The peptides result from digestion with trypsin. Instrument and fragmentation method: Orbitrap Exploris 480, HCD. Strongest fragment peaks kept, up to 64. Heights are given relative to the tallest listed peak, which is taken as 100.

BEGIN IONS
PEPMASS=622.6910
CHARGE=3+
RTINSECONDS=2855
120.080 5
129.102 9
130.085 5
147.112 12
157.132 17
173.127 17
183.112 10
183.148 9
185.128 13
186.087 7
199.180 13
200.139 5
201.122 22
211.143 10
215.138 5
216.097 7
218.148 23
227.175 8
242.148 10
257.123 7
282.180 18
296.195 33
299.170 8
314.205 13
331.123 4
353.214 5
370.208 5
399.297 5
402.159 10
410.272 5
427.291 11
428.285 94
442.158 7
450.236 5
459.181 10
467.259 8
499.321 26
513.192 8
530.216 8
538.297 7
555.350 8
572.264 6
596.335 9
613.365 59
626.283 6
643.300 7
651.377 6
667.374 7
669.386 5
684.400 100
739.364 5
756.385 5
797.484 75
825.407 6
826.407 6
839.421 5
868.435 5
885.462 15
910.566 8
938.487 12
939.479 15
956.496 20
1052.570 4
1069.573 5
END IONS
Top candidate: VTIIQNTDAILANAPLAK
Assignment confidence: secure, 99%
Mods: none | Formula: C83H144N22O26 | Share of listed intensity explained: 89% | Bonds covered: 14 of 17 | Observed mass: 1865.051 Da
Marked peaks: 129.10 y1-18, 130.09 y1-17, 147.11 y1, 157.13 int. AI-28, 173.13 a2, 183.11 b2-18, 183.15 int. PL-28, 185.13 int. AI, 186.09 int. AN, 199.18 int. II-28, 200.14 y2-18, 201.12 b2, 211.14 int. PL, 215.14 int. TI, 216.10 int. NT, 218.15 y2, 227.18 int. II, 242.15 int. IQ, 257.12 int. ANA, 282.18 int. APL, 296.20 b3-18, 299.17 int. LAN, 314.21 b3, 331.12 int. NTD, 353.21 int. APLA, 370.21 int. LANA, 399.30 a4, 402.16 int. NTDA, 410.27 y4-18, 427.29 b4, 428.29 y4, 459.18 int. QNTD, 499.32 y5, 555.35 b5, 596.34 y6-17, 613.37 y6, 651.38 b6-18, 667.37 y7-17, 669.39 b6, 684.40 y7, 797.48 y8, 868.44 b8-17, 885.46 b8, 910.57 y9, 938.49 b9-18, 939.48 b9-17, 956.50 b9, 1069.57 b10